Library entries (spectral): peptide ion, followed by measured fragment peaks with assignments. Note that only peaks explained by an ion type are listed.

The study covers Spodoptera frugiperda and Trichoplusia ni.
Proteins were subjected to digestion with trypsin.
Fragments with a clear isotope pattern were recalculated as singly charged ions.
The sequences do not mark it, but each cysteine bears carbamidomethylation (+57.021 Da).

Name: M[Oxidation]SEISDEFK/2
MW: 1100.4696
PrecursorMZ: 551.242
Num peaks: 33
120.08 36 imm. F
129.10 56 y1-H2O
130.09 32 y1-NH3
147.11 55 y1
171.08 34 b2-CH4SO
199.07 15 internal SE-H2O
201.12 6 internal IS
203.07 18 internal SD
207.08 33 a2
217.06 7 b2-H2O
217.08 8 internal SE
227.07 8 internal DE-H2O
235.07 51 b2
245.08 12 internal DE
276.17 10 y2-H2O
294.18 83 y2
300.12 17 b3-CH4SO
316.15 5 internal ISD
332.11 39 internal SDE
346.10 8 b3-H2O
364.12 31 b3
405.21 31 y3-H2O
417.20 5 internal SEIS
423.22 21 y3
445.20 13 internal EISD
479.18 7 internal SDEF
538.25 19 y4
607.27 6 y5-H2O
625.28 100 y5
738.37 52 y6
849.40 12 y7-H2O
867.41 19 y7
954.44 18 y8
Posterior probability: 0.99